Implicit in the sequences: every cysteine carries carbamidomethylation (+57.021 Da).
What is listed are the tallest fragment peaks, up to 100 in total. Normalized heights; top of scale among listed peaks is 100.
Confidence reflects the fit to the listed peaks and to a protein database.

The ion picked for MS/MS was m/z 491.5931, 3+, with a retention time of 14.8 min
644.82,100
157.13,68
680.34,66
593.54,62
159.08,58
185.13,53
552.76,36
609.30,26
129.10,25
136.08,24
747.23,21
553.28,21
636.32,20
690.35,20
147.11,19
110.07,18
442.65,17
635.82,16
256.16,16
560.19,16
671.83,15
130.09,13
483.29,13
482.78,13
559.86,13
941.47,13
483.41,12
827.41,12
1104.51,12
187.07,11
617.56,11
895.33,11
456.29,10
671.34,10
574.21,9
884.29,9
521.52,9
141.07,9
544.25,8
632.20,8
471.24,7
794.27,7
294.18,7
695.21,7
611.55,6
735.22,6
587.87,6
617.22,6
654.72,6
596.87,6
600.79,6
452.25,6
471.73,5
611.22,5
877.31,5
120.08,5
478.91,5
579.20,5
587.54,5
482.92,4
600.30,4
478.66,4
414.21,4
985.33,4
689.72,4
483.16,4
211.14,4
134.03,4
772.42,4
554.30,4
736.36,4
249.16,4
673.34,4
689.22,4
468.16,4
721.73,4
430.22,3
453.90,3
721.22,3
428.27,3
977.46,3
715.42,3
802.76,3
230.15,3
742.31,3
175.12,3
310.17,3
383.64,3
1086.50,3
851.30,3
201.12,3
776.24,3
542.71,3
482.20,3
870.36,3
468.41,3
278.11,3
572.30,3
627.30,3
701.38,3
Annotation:
* 110.07 = imm. H
* 120.08 = imm. F
* 129.10 = y1-18
* 130.09 = y1-17
* 136.08 = imm. Y
* 141.07 = internal TG-18
* 147.11 = y1
* 157.13 = a2
* 159.08 = internal TG
* 185.13 = b2
* 256.16 = b3
* 278.11 = internal YN
* 294.18 = y2
* 414.21 = y7^2
* 430.22 = y11^3
* 452.25 = y4
* 453.90 = y12^3
* 544.25 = y9-17^2
* 552.76 = y9^2
* 600.30 = y10-18^2
* 600.79 = y10-17^2
* 609.30 = y10^2
* 635.82 = y11-18^2
* 636.32 = y11-17^2
* 644.82 = y11^2
* 671.34 = y12-18^2
* 671.83 = y12-17^2
* 680.34 = y12^2
* 690.35 = y6
* 827.41 = y7
* 1086.50 = y9-18
* 1104.51 = y9
First choice: LAALYNHHTGTFK (very high)
Molecular formula: C68H101N19O18
Calculated monoisotopic mass: 1471.7572 Da
Error: +0.2 ppm
Matched intensity: 59%
Protein match: Cilia- and flagella-associated protein 276 (CFAP276, Q5T5A4)
Protein positions: 76-88
Organism: Homo sapiens

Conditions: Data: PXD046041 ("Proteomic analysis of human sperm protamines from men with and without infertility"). The sample was sourced from Homo sapiens. Recorded for this sample: material: sperm; extract: acid-extracted protamines, gel bands of protamine 1 and 2. Digestion: trypsin. Recorded on Orbitrap Fusion Lumos.